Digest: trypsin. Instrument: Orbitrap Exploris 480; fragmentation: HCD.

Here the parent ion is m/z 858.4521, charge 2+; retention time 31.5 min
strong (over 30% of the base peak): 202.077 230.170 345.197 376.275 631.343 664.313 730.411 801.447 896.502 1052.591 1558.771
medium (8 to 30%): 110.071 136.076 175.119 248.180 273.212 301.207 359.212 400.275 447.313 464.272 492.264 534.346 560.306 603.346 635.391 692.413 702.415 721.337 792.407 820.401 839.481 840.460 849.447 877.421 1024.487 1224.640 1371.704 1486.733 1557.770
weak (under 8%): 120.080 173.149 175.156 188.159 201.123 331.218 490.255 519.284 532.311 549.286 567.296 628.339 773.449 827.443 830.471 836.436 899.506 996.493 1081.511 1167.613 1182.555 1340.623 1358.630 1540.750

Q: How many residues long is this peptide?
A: Its length is 13 residues.

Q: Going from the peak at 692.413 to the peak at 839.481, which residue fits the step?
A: The gap amounts to 147.068; the matching residue is phenylalanine (F) at residue mass 147.068.

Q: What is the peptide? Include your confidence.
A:
* [TMT6plex]-DFGDGVGFGTSAK[TMT6plex] - 99%

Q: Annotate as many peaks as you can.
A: 120.080: F immonium, 230.170: intact tag, 345.197: b1, 376.275: y1, 447.313: y2, 464.272: a2, 492.264: b2, 534.346: y3, 549.286: b3, 635.391: y4, 664.313: b4, 692.413: y5, 721.337: b5, 792.407: a6, 820.401: b6, 839.481: y6, 849.447: parent-H2O(2+), 877.421: b7, 896.502: y7, 996.493: a8, 1024.487: b8, 1052.591: y9, 1081.511: b9, 1167.613: y10, 1182.555: b10, 1224.640: y11, 1340.623: b12, 1371.704: y12

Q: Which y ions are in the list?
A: y1, y2, y3, y4, y5, y6, y7, y9, y10, y11 and y12.

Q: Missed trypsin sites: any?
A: No.

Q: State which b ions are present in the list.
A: b1, b2, b3, b4, b5, b6, b7, b8, b9, b10 and b12.